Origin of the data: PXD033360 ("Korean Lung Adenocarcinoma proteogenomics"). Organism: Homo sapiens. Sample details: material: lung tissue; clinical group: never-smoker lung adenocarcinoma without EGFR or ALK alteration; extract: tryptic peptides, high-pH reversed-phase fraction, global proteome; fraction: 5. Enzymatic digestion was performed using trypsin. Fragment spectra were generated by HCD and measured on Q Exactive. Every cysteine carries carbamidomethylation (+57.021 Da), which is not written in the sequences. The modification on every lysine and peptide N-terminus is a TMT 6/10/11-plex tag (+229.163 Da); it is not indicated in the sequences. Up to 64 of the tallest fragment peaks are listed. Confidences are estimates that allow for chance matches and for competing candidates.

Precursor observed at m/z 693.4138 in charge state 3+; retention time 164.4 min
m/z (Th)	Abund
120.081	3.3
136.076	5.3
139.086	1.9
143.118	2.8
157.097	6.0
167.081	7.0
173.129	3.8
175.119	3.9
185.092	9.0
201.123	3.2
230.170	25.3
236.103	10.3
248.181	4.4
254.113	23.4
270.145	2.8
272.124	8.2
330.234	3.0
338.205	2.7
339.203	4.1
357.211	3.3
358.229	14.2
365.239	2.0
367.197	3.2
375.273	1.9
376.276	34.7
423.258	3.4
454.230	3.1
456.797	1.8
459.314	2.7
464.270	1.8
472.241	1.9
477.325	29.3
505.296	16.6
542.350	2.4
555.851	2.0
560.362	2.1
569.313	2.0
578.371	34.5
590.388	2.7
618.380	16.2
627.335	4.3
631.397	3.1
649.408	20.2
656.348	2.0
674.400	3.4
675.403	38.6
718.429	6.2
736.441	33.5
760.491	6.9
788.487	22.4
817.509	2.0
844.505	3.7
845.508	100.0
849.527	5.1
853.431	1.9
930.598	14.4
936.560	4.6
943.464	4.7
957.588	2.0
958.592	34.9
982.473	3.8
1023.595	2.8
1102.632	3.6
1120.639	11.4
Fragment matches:
mz,ion
120.081,immonium F
157.097,int(PS-CO)
167.081,int(PS-H2O)
173.129,int(SL-CO)
185.092,int(PS)
201.123,int(SL)
230.170,whole tag
254.113,int(PSS-H2O)
272.124,int(PSS)
330.234,a1+
358.229,b1+
376.276,y1+
459.314,y2-H2O+
472.241,int(PSSLS)
477.325,y2+
505.296,b2+
560.362,y3-H2O+
578.371,y3+
590.388,a3+
618.380,b3+
631.397,y4-H2O+
649.408,y4+
675.403,b4+
718.429,y5-H2O+
736.441,y5+
760.491,a5+
788.487,b5+
817.509,a6+
845.508,b6+
849.527,y6+
930.598,a7+
936.560,y7+
958.592,b7+
1023.595,y8+
1102.632,y9-H2O+
1120.639,y9+
Assignment: QFLGLGIPSSLSATTK
Conf.: very high
Molecular formula: C89[13C]8H162N20[15N]2O27 | Precursor error: +0.3 ppm | Protein match: WD repeat- and FYVE domain-containing protein 4 (WDFY4, Q6ZS81) | Protein's organism: Homo sapiens | Stretches of unproven order: none